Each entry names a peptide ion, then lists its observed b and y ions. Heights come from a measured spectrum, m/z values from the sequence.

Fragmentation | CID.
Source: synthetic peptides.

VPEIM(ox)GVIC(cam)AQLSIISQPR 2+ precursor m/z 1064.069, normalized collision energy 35
mz 400.230 abund 3 = y3+
mz 439.255 abund 5 = b4+
mz 487.262 abund 23 = y4+
mz 521.306 abund 3 = y9++
mz 556.825 abund 8 = y10++
mz 586.291 abund 11 = b5+
mz 600.346 abund 29 = y5+
mz 643.312 abund 12 = b6+
mz 693.382 abund 2 = y12++
mz 713.430 abund 9 = y6+
mz 742.380 abund 17 = b7+
mz 742.916 abund 5 = y13++
mz 771.427 abund 2 = y14++
mz 800.462 abund 33 = y7+
mz 844.945 abund 3 = y15++
mz 855.464 abund 20 = b8+
mz 901.487 abund 8 = y16++
mz 913.547 abund 23 = y8+
mz 966.008 abund 5 = y17++
mz 1014.534 abund 23 = y18++
mz 1015.495 abund 17 = b9+
mz 1041.605 abund 100 = y9+
mz 1086.532 abund 6 = b10+
mz 1112.642 abund 15 = y10+
mz 1214.591 abund 6 = b11+
mz 1272.673 abund 59 = y11+
mz 1327.675 abund 15 = b12+
mz 1385.757 abund 47 = y12+
mz 1484.825 abund 9 = y13+
mz 1527.791 abund 5 = b14+
mz 1541.847 abund 27 = y14+
mz 1640.875 abund 6 = b15+
mz 1688.882 abund 11 = y15+
mz 1727.907 abund 5 = b16+
mz 1801.966 abund 2 = y16+
mz 1855.966 abund 9 = b17+
mz 1931.009 abund 3 = y17+

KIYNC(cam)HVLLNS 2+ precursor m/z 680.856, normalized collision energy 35
mz 220.093 abund 5 = y2+
mz 242.186 abund 2 = b2+
mz 333.177 abund 6 = y3+
mz 341.698 abund 3 = y6++
mz 405.250 abund 2 = b3+
mz 408.695 abund 6 = b6++
mz 446.261 abund 8 = y4+
mz 458.229 abund 19 = b7++
mz 514.771 abund 61 = b8++
mz 519.293 abund 2 = b4+
mz 545.329 abund 4 = y5+
mz 571.313 abund 100 = b9++
mz 616.808 abund 1 = y10++
mz 628.334 abund 88 = b10++
mz 816.382 abund 14 = b6+
mz 842.419 abund 3 = y7+
mz 915.451 abund 43 = b7+
mz 956.462 abund 6 = y8+
mz 1028.535 abund 41 = b8+
mz 1119.525 abund 11 = y9+
mz 1141.619 abund 24 = b9+
mz 1232.609 abund 7 = y10+

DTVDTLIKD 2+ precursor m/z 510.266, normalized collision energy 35
mz 217.082 abund 13 = b2+
mz 262.140 abund 43 = y2+
mz 316.150 abund 5 = b3+
mz 375.224 abund 11 = y3+
mz 402.229 abund 6 = y7++
mz 431.177 abund 7 = b4+
mz 443.748 abund 49 = b8++
mz 452.753 abund 3 = y8++
mz 488.308 abund 10 = y4+
mz 532.225 abund 7 = b5+
mz 589.356 abund 11 = y5+
mz 645.309 abund 24 = b6+
mz 704.383 abund 42 = y6+
mz 758.393 abund 100 = b7+
mz 803.451 abund 40 = y7+
mz 886.488 abund 24 = b8+

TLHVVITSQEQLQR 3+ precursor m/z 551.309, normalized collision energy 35
mz 175.119 abund 19 = y1+
mz 176.603 abund 2 = b3++
mz 215.139 abund 4 = b2+
mz 272.664 abund 5 = y4++
mz 303.178 abund 41 = y2+
mz 332.213 abund 3 = b6++
mz 337.185 abund 7 = y5++
mz 352.198 abund 3 = b3+
mz 382.737 abund 13 = b7++
mz 401.214 abund 16 = y6++
mz 416.262 abund 47 = y3+
mz 426.253 abund 21 = b8++
mz 444.730 abund 41 = y7++
mz 451.266 abund 10 = b4+
mz 490.282 abund 45 = b9++
mz 495.254 abund 30 = y8++
mz 544.320 abund 61 = y4+
mz 601.330 abund 7 = y10++
mz 618.833 abund 69 = b11++
mz 663.419 abund 46 = b6+
mz 673.363 abund 67 = y5+
mz 675.375 abund 81 = b12++
mz 719.394 abund 4 = y12++
mz 739.404 abund 100 = b13++
mz 764.466 abund 35 = b7+
mz 775.936 abund 2 = y13++
mz 801.421 abund 16 = y6+
mz 851.499 abund 7 = b8+
mz 888.453 abund 27 = y7+
mz 979.557 abund 7 = b9+
mz 989.501 abund 2 = y8+
mz 1108.600 abund 4 = b10+

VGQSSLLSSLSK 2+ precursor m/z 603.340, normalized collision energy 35
mz 234.145 abund 10 = y2+
mz 285.156 abund 17 = b3+
mz 347.229 abund 5 = y3+
mz 372.188 abund 10 = b4+
mz 434.261 abund 40 = y4+
mz 459.220 abund 10 = b5+
mz 461.266 abund 1 = y9++
mz 521.293 abund 92 = y5+
mz 525.295 abund 39 = y10++
mz 553.806 abund 12 = y11++
mz 572.304 abund 21 = b6+
mz 634.377 abund 91 = y6+
mz 685.388 abund 24 = b7+
mz 747.461 abund 57 = y7+
mz 772.420 abund 11 = b8+
mz 834.493 abund 61 = y8+
mz 859.452 abund 2 = b9+
mz 921.525 abund 100 = y9+
mz 972.536 abund 5 = b10+
mz 1049.584 abund 6 = y10+
mz 1059.568 abund 4 = b11+
mz 1106.605 abund 19 = y11+

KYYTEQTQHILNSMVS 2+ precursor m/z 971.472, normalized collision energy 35
mz 455.229 abund 2 = b3+
mz 565.287 abund 1 = y10++
mz 590.275 abund 2 = b9++
mz 629.316 abund 2 = y11++
mz 646.817 abund 2 = b10++
mz 650.318 abund 4 = y6+
mz 685.319 abund 4 = b5+
mz 703.359 abund 4 = b11++
mz 744.362 abund 2 = y13++
mz 760.381 abund 15 = b12++
mz 763.402 abund 3 = y7+
mz 803.897 abund 13 = b13++
mz 813.378 abund 5 = b6+
mz 825.893 abund 3 = y14++
mz 869.417 abund 45 = b14++
mz 900.461 abund 11 = y8+
mz 907.425 abund 11 = y15++
mz 914.425 abund 4 = b7+
mz 918.951 abund 100 = b15++
mz 1028.519 abund 2 = y9+
mz 1042.484 abund 7 = b8+
mz 1129.567 abund 3 = y10+
mz 1179.543 abund 7 = b9+
mz 1257.626 abund 4 = y11+
mz 1292.627 abund 17 = b10+
mz 1386.668 abund 1 = y12+
mz 1405.711 abund 12 = b11+
mz 1487.716 abund 2 = y13+
mz 1519.754 abund 2 = b12+
mz 1650.779 abund 2 = y14+

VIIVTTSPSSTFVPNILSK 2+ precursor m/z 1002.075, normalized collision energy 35
mz 326.244 abund 2 = b3+
mz 347.229 abund 3 = y3+
mz 425.312 abund 2 = b4+
mz 526.360 abund 2 = b5+
mz 627.408 abund 3 = b6+
mz 671.409 abund 100 = y6+
mz 714.440 abund 5 = b7+
mz 770.477 abund 15 = y7+
mz 839.457 abund 9 = y16++
mz 895.999 abund 8 = y17++
mz 898.524 abund 2 = b9+
mz 917.545 abund 8 = y8+
mz 985.556 abund 5 = b10+
mz 1018.593 abund 4 = y9+
mz 1086.604 abund 2 = b11+
mz 1105.625 abund 3 = y10+
mz 1192.657 abund 2 = y11+
mz 1233.672 abund 5 = b12+
mz 1289.710 abund 60 = y12+
mz 1332.741 abund 32 = b13+
mz 1376.742 abund 21 = y13+
mz 1477.790 abund 7 = y14+
mz 1578.837 abund 7 = y15+
mz 1656.921 abund 7 = b16+
mz 1770.005 abund 3 = b17+

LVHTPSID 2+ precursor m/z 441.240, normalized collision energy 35
mz 134.045 abund 30 = y1+
mz 213.160 abund 3 = b2+
mz 226.137 abund 2 = b4++
mz 247.129 abund 23 = y2+
mz 318.179 abund 7 = b6++
mz 335.164 abund 3 = y6++
mz 350.219 abund 8 = b3+
mz 374.721 abund 78 = b7++
mz 431.214 abund 13 = y4+
mz 451.266 abund 15 = b4+
mz 532.261 abund 8 = y5+
mz 548.319 abund 2 = b5+
mz 635.351 abund 70 = b6+
mz 669.320 abund 10 = y6+
mz 748.435 abund 100 = b7+
mz 768.389 abund 3 = y7+

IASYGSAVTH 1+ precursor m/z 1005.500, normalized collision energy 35
mz 356.193 abund 20 = y3+
mz 427.230 abund 8 = y4+
mz 492.245 abund 7 = b5+
mz 514.262 abund 13 = y5+
mz 571.283 abund 36 = y6+
mz 579.277 abund 8 = b6+
mz 650.314 abund 24 = b7+
mz 734.347 abund 64 = y7+
mz 749.383 abund 65 = b8+
mz 821.379 abund 100 = y8+
mz 850.430 abund 35 = b9+
mz 892.416 abund 16 = y9+

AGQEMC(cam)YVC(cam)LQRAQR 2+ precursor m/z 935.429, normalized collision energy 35
mz 303.178 abund 3 = y2+
mz 374.215 abund 14 = y3+
mz 386.167 abund 6 = b4+
mz 466.248 abund 1 = y7++
mz 515.782 abund 4 = y8++
mz 517.208 abund 5 = b5+
mz 530.316 abund 4 = y4+
mz 597.314 abund 9 = y9++
mz 658.374 abund 3 = y5+
mz 677.238 abund 12 = b6+
mz 742.850 abund 100 = y11++
mz 748.826 abund 3 = b12++
mz 771.458 abund 7 = y6+
mz 784.344 abund 1 = b13++
mz 807.371 abund 10 = y12++
mz 840.302 abund 9 = b7+
mz 848.374 abund 2 = b14++
mz 871.400 abund 40 = y13++
mz 899.911 abund 9 = y14++
mz 939.370 abund 4 = b8+
mz 1030.557 abund 3 = y8+
mz 1099.401 abund 3 = b9+
mz 1193.621 abund 3 = y9+
mz 1212.485 abund 3 = b10+
mz 1340.543 abund 3 = b11+
mz 1353.651 abund 2 = y10+
mz 1496.644 abund 14 = b12+
mz 1567.681 abund 7 = b13+
mz 1695.740 abund 31 = b14+